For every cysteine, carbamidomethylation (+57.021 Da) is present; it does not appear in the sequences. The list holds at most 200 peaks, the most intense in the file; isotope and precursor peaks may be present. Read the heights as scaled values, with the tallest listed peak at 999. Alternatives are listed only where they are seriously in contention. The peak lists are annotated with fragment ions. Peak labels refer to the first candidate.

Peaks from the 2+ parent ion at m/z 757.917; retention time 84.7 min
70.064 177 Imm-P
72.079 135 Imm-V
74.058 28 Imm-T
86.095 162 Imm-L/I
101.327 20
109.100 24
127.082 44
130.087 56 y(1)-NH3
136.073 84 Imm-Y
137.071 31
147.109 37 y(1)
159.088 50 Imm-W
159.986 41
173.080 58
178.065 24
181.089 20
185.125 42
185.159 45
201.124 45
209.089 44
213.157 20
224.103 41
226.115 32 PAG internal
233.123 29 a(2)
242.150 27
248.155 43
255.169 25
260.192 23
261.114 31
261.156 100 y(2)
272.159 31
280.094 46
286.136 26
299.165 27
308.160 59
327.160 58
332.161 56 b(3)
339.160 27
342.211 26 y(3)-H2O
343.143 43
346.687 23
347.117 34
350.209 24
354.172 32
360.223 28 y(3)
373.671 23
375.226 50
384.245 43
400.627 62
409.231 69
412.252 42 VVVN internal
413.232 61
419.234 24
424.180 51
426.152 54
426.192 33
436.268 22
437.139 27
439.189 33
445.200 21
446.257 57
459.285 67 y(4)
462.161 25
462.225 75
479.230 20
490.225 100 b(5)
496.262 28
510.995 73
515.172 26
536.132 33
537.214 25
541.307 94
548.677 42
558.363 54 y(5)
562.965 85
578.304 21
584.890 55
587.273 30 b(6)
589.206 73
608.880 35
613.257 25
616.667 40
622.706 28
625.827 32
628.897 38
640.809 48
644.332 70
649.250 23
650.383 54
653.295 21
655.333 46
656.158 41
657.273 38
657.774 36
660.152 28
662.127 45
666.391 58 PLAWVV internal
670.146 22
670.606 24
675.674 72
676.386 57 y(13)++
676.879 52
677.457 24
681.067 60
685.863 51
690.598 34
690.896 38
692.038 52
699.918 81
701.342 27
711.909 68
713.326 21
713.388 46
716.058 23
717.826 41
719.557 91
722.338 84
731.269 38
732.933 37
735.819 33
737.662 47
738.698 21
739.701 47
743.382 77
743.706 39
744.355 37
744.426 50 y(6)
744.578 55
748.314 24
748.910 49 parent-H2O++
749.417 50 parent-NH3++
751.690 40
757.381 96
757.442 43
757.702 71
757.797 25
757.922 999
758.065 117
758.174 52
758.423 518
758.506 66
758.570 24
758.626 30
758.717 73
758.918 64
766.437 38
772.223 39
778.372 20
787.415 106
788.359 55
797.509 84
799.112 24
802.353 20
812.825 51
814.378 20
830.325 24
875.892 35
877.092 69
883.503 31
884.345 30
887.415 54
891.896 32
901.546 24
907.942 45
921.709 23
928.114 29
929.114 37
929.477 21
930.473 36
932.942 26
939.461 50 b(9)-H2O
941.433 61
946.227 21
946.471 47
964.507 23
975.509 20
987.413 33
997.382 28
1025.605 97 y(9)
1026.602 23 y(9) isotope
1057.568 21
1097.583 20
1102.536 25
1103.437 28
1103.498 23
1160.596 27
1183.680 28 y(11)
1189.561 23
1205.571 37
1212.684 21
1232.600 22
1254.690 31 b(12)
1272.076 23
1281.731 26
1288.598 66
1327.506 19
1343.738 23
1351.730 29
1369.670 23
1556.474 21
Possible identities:
1) YPAGTPLAWVVVNK (confidence 0.90)
PTMs: none; Intensity explained: 18%; Cleavages seen: 10 of 13; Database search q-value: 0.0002; Source protein: Uncharacterized protein (L484_004794, W9RYL9); Residues: 297-310; Measured neutral mass: 1513.819 Da

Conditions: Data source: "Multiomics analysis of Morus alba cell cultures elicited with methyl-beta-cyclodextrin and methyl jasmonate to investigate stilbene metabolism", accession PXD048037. Species of origin: Morus alba. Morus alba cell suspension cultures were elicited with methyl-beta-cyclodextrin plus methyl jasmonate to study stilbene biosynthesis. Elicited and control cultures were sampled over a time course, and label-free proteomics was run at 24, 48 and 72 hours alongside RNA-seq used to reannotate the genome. Sample details: material: suspension culture cells; extract: total protein, phenol extraction, tryptic digest. Proteins were cut into peptides with trypsin. Mass spectrometer: 6550 iFunnel Q-TOF LC/MS. Fragmentation method: CID.